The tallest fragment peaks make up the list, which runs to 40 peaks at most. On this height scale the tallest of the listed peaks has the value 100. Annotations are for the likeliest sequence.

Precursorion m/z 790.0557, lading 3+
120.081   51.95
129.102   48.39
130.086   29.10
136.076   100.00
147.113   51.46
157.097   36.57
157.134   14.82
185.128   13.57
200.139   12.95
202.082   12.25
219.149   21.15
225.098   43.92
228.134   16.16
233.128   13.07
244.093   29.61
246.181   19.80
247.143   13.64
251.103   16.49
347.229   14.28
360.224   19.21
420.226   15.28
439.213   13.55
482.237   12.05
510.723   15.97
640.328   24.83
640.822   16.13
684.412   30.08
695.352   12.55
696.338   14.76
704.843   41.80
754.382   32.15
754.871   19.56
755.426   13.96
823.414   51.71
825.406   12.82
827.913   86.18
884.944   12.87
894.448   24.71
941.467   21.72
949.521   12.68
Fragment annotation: y1 +K 147.113, y2 +V 246.181, y3 +N 360.224, y9 949.521, y12++ +SQD 640.328, y13++ +E 704.843, y14++ +V 754.382, y15++ +F 827.913, b2 +VG 157.097, y1-NH3 130.086, b7-H2O 696.338, a2 129.102, int NI-CO 200.139, int SN 202.082, int FV-CO 219.149, int NI 228.134, int NE 244.093, int FV 247.143, F immonium 120.081
Call: VGSNENIFVESQDH[Carbamidomethyl]AGGPLNVK (0.70); something unlisted (0.30)

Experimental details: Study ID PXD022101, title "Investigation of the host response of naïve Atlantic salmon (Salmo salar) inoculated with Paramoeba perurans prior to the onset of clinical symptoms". Biological source: Salmo salar. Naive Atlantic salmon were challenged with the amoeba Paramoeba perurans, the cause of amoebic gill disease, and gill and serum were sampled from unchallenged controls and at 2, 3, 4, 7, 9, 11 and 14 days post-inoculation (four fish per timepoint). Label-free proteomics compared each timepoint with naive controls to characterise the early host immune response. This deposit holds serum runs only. Experimental condition: material: blood serum. Protease used: trypsin. Peptides were fragmented with HCD and the spectra were recorded on Q Exactive.